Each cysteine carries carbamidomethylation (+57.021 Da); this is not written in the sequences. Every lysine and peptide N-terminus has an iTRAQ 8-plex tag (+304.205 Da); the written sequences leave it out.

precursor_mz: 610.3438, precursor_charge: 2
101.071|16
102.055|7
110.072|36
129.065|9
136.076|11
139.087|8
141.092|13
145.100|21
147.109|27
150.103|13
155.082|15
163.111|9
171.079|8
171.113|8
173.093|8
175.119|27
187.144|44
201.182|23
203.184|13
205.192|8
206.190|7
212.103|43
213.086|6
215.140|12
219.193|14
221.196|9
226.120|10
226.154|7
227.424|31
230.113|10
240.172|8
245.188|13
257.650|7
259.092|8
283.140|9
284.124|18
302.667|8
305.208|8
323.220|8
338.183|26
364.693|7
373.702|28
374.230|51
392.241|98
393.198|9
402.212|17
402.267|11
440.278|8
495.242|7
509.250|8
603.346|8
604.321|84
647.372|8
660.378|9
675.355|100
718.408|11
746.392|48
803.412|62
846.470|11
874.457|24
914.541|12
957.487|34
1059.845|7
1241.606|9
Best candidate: SPDAAGATIL (0.99)
PTMs: only the fixed ones; Cleavages seen: 6 of 9; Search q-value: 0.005; Precursor neutral mass: 1218.673 Da; Residues whose order the peaks leave open: P2-D3, T8-L10
Explained peaks: {"212.10": "internal GAT-H2O", "230.11": "internal GAT", "284.12": "internal PDA", "305.21": "intact tag", "392.24": "b1", "604.32": "b3", "675.36": "b4", "746.39": "b5", "803.41": "b6", "874.46": "b7", "957.49": "b8-H2O"}

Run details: Derived from Capra hircus. Ovarian proteins extracted, trypsin digested, iTRAQ labelled and pooled; Easy-nLC 1200 C18 nano-LC (60 min gradient) coupled to Orbitrap Exploris 480, nano-ESI positive, data-dependent acquisition with HCD. Recorded for this sample: strain: Anhui white goat; material: ovary; itraq mix: prepubertal and pubertal ovaries. Proteolysis: trypsin.